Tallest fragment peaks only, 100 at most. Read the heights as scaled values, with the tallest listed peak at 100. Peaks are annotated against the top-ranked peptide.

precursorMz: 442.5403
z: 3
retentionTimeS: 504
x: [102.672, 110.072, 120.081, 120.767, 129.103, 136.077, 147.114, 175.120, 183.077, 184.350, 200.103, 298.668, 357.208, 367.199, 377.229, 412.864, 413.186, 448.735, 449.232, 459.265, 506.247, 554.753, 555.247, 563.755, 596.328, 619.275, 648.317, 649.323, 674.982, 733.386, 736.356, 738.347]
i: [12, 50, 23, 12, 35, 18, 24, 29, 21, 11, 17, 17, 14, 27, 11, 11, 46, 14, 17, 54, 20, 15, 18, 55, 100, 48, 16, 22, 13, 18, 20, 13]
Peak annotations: {"y1 +R": 175.12, "y4 +GNL": 459.27, "y5 +H": 596.33, "y5^2+": 298.67, "y6 +H": 733.39, "y6^2+": 367.20, "y7^2+ +Y": 448.74, "y8^2+ +D": 506.25, "y9^2+ +D": 563.76, "b2 +AQ": 200.10, "y9-H2O^2+": 554.75, "y9-NH3^2+": 555.25, "y10-NH3^2+": 619.28, "b2-NH3": 183.08, "H immonium": 110.07, "Y immonium": 136.08}
Call: AQDDYHHGNLR (99%)
Chemical formula: C55H80N20O19
Monoisotopic mass: 1324.5909 Da
Share of listed intensity explained: 64%
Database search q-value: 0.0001
From protein: TetR/AcrR family transcriptional regulator (C3Y92_00110, A0A4P6HIX6)
Location: 2-12
Neutral mass: 1324.599 Da
Order not shown by the fragments: A1-Q2, G8-L10

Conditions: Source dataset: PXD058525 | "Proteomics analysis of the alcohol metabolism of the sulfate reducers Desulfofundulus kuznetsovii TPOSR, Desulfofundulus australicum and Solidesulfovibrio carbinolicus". Sample details: material: cells; genotype: wild type; treatment: electron donor: methanol; dose: 20 mM; medium: sulfate basal medium with cobalt and vitamin B12; time: mid-exponential phase. Proteins were subjected to digestion with trypsin. The instrument in this experiment was Orbitrap Exploris 480; ions were fragmented by HCD.